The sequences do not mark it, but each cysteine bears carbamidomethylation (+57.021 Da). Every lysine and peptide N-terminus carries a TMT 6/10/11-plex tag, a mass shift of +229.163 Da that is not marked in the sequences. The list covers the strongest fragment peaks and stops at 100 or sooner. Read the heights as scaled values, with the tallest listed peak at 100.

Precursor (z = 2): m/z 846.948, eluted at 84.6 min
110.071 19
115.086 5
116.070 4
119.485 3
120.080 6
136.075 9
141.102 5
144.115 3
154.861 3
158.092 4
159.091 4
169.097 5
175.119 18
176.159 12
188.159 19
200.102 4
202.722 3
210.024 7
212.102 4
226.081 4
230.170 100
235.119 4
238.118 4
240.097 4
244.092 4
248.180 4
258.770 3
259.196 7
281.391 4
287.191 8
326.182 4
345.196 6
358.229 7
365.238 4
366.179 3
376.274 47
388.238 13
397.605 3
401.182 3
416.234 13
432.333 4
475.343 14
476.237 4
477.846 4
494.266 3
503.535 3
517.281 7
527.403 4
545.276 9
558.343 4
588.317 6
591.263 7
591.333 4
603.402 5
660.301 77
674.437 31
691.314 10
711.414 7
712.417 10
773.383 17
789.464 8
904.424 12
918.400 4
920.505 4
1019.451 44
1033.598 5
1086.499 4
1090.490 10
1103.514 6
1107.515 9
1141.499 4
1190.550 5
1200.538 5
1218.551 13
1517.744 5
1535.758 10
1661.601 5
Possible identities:
- GEEN[Deamidated]LMDAQVK, 0.99
Chemical formula: C66[13C]8H123N15[15N]2O25S | Matched intensity: 60% | Backbone bonds with an ion: 10 of 10 | From protein: T-complex protein 1 subunit theta (CCT8, P50990) | Neutral mass: 1691.881 Da
Fragment annotation: 200.10 int. AQ; 230.17 whole tag; 259.20 a1; 287.19 b1; 376.27 y1; 388.24 a2; 416.23 b2; 475.34 y2; 517.28 a3; 545.28 b3; 603.40 y3; 660.30 b4; 674.44 y4; 773.38 b5; 789.46 y5; 904.42 b6; 920.51 y6; 1019.45 b7; 1033.60 y7; 1090.49 b8; 1190.55 a9; 1200.54 b9-H2O; 1218.55 b9

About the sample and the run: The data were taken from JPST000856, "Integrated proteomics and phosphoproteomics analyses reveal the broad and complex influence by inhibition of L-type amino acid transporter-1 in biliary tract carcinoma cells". Organism(s): Homo sapiens. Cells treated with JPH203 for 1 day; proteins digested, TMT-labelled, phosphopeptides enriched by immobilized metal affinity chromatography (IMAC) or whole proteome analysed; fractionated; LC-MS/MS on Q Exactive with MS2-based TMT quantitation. Recorded for this sample: strain: KKU-100; material: biliary tract cancer cells; extract: whole proteome. Enzyme used for proteolysis: trypsin. Run on Q Exactive.